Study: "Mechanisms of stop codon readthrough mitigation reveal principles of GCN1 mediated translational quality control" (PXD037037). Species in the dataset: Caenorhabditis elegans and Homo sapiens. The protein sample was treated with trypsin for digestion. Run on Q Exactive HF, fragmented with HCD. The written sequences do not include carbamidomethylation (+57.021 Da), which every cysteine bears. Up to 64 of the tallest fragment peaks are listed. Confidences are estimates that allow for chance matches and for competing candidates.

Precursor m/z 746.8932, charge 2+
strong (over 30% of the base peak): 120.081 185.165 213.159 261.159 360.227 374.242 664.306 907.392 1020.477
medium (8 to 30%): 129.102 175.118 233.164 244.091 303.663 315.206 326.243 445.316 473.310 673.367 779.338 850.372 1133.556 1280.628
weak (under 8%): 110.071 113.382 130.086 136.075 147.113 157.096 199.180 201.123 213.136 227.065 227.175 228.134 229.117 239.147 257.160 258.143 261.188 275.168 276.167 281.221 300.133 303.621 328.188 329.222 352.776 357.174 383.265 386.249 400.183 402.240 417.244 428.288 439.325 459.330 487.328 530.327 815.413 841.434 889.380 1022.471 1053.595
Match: unknown
Measured neutral mass: 1491.772 Da